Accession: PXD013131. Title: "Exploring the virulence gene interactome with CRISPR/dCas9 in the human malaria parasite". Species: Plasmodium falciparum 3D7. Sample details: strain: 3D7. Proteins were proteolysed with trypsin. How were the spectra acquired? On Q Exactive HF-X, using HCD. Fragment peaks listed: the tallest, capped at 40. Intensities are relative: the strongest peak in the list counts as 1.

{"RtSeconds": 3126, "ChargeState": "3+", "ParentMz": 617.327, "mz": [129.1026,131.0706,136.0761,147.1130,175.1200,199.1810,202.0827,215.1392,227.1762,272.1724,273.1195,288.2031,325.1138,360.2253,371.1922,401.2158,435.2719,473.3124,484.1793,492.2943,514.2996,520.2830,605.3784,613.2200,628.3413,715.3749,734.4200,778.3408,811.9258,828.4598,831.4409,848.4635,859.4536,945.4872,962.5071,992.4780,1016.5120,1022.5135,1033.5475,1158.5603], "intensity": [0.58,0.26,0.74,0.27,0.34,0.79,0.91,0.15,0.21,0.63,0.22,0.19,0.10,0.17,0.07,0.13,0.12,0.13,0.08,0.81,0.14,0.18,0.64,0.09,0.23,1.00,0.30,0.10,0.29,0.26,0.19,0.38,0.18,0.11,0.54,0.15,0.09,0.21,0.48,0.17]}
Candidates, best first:
1. IKDVTTSNYLSNIEPR (prob. 99%)
Modifications: none
Monoisotopic mass: 1848.9581 Da
Bonds covered: 8 of 15
Protein match: Serine/threonine protein phosphatase UIS2, putative (PF3D7_1464600, Q8IKJ1)
Location: 1374-1389
Organism: Plasmodium falciparum
Measured neutral mass: 1848.959 Da
Residues whose order the peaks leave open: I1-N8
Fragment matches: 175.12 is y(1); 272.17 is y(2); 401.22 is y(3); 514.30 is y(4); 628.34 is y(5); 715.37 is y(6); 828.46 is y(7); 859.45 is b(8); 1022.51 is b(9); 136.08 is imm. Y
Likely interfering peptide: SNANNELGFLR (2+), giving 202.08 is b(2); 273.12 is b(3); 288.20 is y(2); 435.27 is y(3); 492.29 is y(4); 605.38 is y(5); 734.42 is y(6); 848.46 is y(7); 962.51 is y(8); 1033.55 is y(9)